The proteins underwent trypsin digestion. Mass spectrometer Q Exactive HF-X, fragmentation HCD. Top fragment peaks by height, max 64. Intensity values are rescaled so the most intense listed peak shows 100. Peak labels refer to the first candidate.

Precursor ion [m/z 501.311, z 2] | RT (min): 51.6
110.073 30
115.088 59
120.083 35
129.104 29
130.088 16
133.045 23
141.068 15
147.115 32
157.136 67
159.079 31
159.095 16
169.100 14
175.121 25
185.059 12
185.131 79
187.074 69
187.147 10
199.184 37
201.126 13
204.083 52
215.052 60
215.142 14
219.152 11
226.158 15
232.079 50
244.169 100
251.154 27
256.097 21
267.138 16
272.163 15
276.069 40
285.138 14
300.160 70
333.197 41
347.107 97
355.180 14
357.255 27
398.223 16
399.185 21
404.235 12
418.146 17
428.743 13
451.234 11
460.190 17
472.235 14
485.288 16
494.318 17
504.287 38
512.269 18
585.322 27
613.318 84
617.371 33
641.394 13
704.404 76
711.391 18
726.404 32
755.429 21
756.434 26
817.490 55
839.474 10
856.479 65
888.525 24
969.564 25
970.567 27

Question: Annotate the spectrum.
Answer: 175.12: y1; 504.29: y4; 617.37: y5; 704.40: y6; 817.49: y7; 888.53: y8; 185.13: b2; 157.14: a2

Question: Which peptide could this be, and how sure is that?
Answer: LALSLTIDR
P(correct): 99%
Competing matches: none found
Likely interfering peptide: AC[Carbamidomethyl]DALITNFHLPK, charge 3, m/z 500.60; its peaks: 147.12: y1; 232.08: b2; 244.17: y2; 347.11: b3; 357.26: y3; 418.15: b4; 494.32: y4; 755.43: y6; 856.48: y7; 969.56: y8